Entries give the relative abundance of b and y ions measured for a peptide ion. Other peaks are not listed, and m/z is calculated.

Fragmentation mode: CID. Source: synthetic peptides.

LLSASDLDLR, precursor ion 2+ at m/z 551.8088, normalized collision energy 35
175.119 : 1 (y1), 227.175 : 18 (b2), 288.203 : 13 (y2), 314.207 : 4 (b3), 316.174 : 1 (y5++), 359.690 : 1 (y6++), 385.245 : 2 (b4), 395.209 : 1 (y7++), 403.230 : 4 (y3), 438.725 : 5 (y8++)
472.277 : 2 (b5), 495.267 : 4 (y9++), 516.314 : 4 (y4), 587.304 : 2 (b6), 631.341 : 8 (y5), 700.388 : 2 (b7), 718.373 : 21 (y6), 789.410 : 10 (y7), 815.415 : 9 (b8), 876.442 : 100 (y8)
928.499 : 1 (b9), 989.526 : 1 (y9)

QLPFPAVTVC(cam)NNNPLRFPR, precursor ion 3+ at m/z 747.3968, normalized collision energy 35
242.150 : 9 (b2), 272.172 : 1 (y2), 288.174 : 1 (y4++), 339.203 : 1 (b3), 393.243 : 1 (y6++), 419.240 : 1 (y3), 450.264 : 1 (y7++), 486.271 : 2 (b4), 507.286 : 1 (y8++), 564.307 : 1 (y9++)
575.341 : 1 (y4), 583.324 : 1 (b5), 644.322 : 7 (y10++), 654.361 : 1 (b6), 688.425 : 3 (y5), 693.857 : 5 (y11++), 753.429 : 1 (b7), 785.478 : 1 (y6), 793.915 : 17 (y13++), 829.433 : 4 (y14++)
854.477 : 1 (b8), 877.960 : 100 (y15++), 899.521 : 1 (y7), 953.545 : 1 (b9), 985.009 : 1 (b17++), 1013.564 : 1 (y8), 1033.536 : 1 (b18++), 1127.607 : 1 (y9), 1287.637 : 1 (y10), 1455.705 : 1 (b13)

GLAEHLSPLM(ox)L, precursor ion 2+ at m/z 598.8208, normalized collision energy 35
242.150 : 6 (b3), 279.137 : 8 (y2), 311.171 : 1 (b6++), 371.193 : 2 (b4), 392.221 : 1 (y3), 459.756 : 2 (b9++), 478.250 : 7 (y8++), 489.274 : 47 (y4), 508.251 : 3 (b5), 513.768 : 2 (y9++)
533.273 : 64 (b10++), 570.310 : 100 (y10++), 621.336 : 5 (b6), 689.390 : 1 (y6), 708.367 : 44 (b7), 805.420 : 1 (b8), 826.449 : 1 (y7), 918.504 : 14 (b9), 955.492 : 1 (y8), 1026.529 : 1 (y9)
1065.540 : 2 (b10), 1139.613 : 1 (y10)

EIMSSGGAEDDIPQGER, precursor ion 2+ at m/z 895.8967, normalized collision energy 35
304.162 : 1 (y2), 361.183 : 2 (y3), 374.174 : 1 (b3), 461.206 : 1 (b4), 489.242 : 1 (y4), 529.741 : 1 (y9++), 548.238 : 1 (b5), 565.260 : 1 (y10++), 586.294 : 100 (y5), 605.260 : 1 (b6)
622.281 : 1 (y12++), 662.281 : 1 (b7), 665.797 : 1 (y13++), 699.378 : 7 (y6), 733.319 : 3 (b8), 814.405 : 6 (y7), 831.375 : 1 (y16++), 862.361 : 3 (b9), 929.432 : 9 (y8), 977.388 : 2 (b10)
1058.475 : 10 (y9), 1092.415 : 5 (b11), 1129.512 : 4 (y10), 1186.533 : 5 (y11), 1205.499 : 36 (b12), 1243.555 : 9 (y12), 1302.552 : 1 (b13), 1330.587 : 5 (y13), 1417.619 : 4 (y14), 1430.610 : 2 (b14)
1487.632 : 1 (b15), 1548.659 : 1 (y15), 1616.674 : 1 (b16)

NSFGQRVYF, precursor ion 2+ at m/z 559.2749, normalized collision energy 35
166.086 : 8 (y1), 202.082 : 10 (b2), 329.150 : 72 (y2), 345.670 : 1 (b6++), 349.151 : 26 (b3), 356.692 : 1 (y5++), 385.203 : 1 (y6++), 395.204 : 11 (b7++), 406.172 : 4 (b4), 428.218 : 4 (y3)
458.737 : 36 (y7++), 476.735 : 67 (b8++), 502.253 : 9 (y8++), 534.231 : 5 (b5), 584.319 : 14 (y4), 690.332 : 13 (b6), 712.378 : 8 (y5), 769.399 : 62 (y6), 789.400 : 100 (b7), 916.468 : 40 (y7)
952.464 : 36 (b8), 1003.500 : 1 (y8)

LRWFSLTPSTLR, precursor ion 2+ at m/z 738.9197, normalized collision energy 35
270.192 : 18 (b2), 288.203 : 6 (y2), 389.251 : 4 (y3), 394.237 : 1 (y7++), 402.232 : 1 (b6++), 437.753 : 2 (y8++), 452.756 : 2 (b7++), 456.272 : 5 (b3), 476.283 : 5 (y4), 501.282 : 2 (b8++)
511.287 : 3 (y9++), 573.336 : 53 (y5), 595.322 : 2 (b10++), 603.340 : 13 (b4), 604.327 : 6 (y10++), 674.383 : 45 (y6), 682.378 : 19 (y11++), 690.372 : 12 (b5), 787.467 : 20 (y7), 803.456 : 17 (b6)
874.499 : 54 (y8), 904.504 : 50 (b7), 1001.557 : 2 (b8), 1021.568 : 40 (y9), 1088.589 : 9 (b9), 1189.636 : 19 (b10), 1207.647 : 100 (y10), 1302.720 : 36 (b11)

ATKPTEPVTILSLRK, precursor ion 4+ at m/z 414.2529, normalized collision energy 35
139.438 : 1 (y3+++), 147.113 : 1 (y1), 151.097 : 1 (b3++), 152.111 : 1 (y2++), 168.448 : 1 (y4+++), 173.092 : 4 (b2), 206.143 : 1 (y5+++), 250.147 : 1 (b5++), 252.169 : 1 (y4++), 277.520 : 1 (y7+++)
301.187 : 5 (b3), 303.214 : 1 (y2), 308.711 : 1 (y5++), 310.543 : 1 (y8+++), 314.669 : 18 (b6++), 342.894 : 58 (y9+++), 363.195 : 2 (b7++), 365.253 : 1 (y6++), 385.908 : 1 (y10+++), 398.240 : 1 (b4)
416.298 : 1 (y3), 419.591 : 1 (y11+++), 451.942 : 1 (y12+++), 463.253 : 1 (b9++), 465.311 : 4 (y8++), 499.287 : 3 (b5), 503.300 : 3 (b14+++), 503.330 : 3 (y4), 513.837 : 100 (y9++), 519.795 : 2 (b10++)
528.322 : 15 (y14+++), 576.337 : 1 (b11++), 578.358 : 1 (y10++), 616.414 : 2 (y5), 619.853 : 1 (b12++), 628.330 : 10 (b6), 676.395 : 1 (b13++), 677.409 : 7 (y12++), 725.383 : 1 (b7), 729.498 : 1 (y6)
741.456 : 1 (y13++), 754.446 : 1 (b14++), 824.451 : 1 (b8), 830.546 : 1 (y7), 925.499 : 1 (b9), 1026.667 : 1 (y9), 1038.583 : 1 (b10)

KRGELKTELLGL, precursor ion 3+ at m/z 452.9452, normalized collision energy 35
132.102 : 5 (y1), 143.105 : 3 (b2++), 189.123 : 10 (y2), 285.203 : 1 (b2), 302.207 : 1 (y3), 342.225 : 3 (b3), 387.242 : 24 (y7++), 407.251 : 9 (b7++), 415.292 : 7 (y4), 443.784 : 100 (y8++)
471.267 : 6 (b4), 471.772 : 1 (b8++), 508.305 : 1 (y9++), 528.314 : 7 (b9++), 544.334 : 2 (y5), 584.352 : 1 (b5), 584.856 : 58 (b10++), 613.367 : 45 (b11++), 645.382 : 2 (y6), 773.477 : 18 (y7)

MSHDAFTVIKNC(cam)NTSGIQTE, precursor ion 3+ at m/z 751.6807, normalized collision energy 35
219.080 : 1 (b2), 236.086 : 1 (b4++), 249.108 : 15 (y2), 345.139 : 1 (b6++), 356.139 : 1 (b3), 377.167 : 15 (y3), 445.197 : 5 (b8++), 471.166 : 4 (b4), 490.251 : 7 (y4), 501.739 : 6 (b9++)
542.203 : 5 (b5), 547.272 : 4 (y5), 565.787 : 12 (b10++), 626.285 : 12 (y11++), 634.304 : 16 (y6), 682.827 : 14 (y12++), 689.271 : 12 (b6), 702.824 : 50 (b12++), 732.362 : 6 (y13++), 735.352 : 34 (y7)
759.845 : 5 (b13++), 782.885 : 2 (y14++), 790.319 : 2 (b7), 849.395 : 6 (y8), 853.885 : 12 (b15++), 856.420 : 2 (y15++), 889.387 : 12 (b8), 938.938 : 100 (b17++), 1002.967 : 61 (b18++), 1009.425 : 6 (y9)
1017.981 : 9 (y18++), 1053.491 : 22 (b19++), 1061.497 : 6 (y19++), 1123.468 : 8 (y10), 1244.609 : 1 (b11), 1251.563 : 3 (y11), 1364.647 : 1 (y12), 1463.716 : 1 (y13), 1518.683 : 1 (b13)

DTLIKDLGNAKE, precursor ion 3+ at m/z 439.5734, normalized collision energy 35
148.060 : 4 (y1), 174.100 : 1 (y3++), 217.082 : 20 (b2), 231.121 : 3 (y4++), 259.632 : 4 (y5++), 276.155 : 2 (y2), 286.176 : 1 (b5++), 316.174 : 2 (y6++), 330.166 : 8 (b3), 343.690 : 1 (b6++)
347.193 : 7 (y3), 373.688 : 3 (y7++), 400.232 : 4 (b7++), 437.735 : 1 (y8++), 443.250 : 1 (b4), 461.235 : 9 (y4), 485.764 : 5 (b9++), 494.277 : 60 (y9++), 518.257 : 14 (y5), 521.282 : 1 (b10++)
550.819 : 100 (y10++), 571.345 : 1 (b5), 585.330 : 4 (b11++), 601.343 : 3 (y11++), 631.341 : 2 (y6), 686.372 : 3 (b6), 746.368 : 3 (y7), 799.456 : 2 (b7), 856.477 : 1 (b8), 874.463 : 1 (y8)
970.520 : 1 (b9), 1041.557 : 1 (b10)

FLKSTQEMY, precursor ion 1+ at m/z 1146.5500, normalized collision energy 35
389.255 : 2 (b3), 442.164 : 1 (y3), 570.223 : 6 (y4), 577.334 : 7 (b5), 671.271 : 3 (y5), 705.393 : 3 (b6), 834.436 : 26 (b7), 886.398 : 4 (y7), 965.476 : 100 (b8), 999.482 : 1 (y8)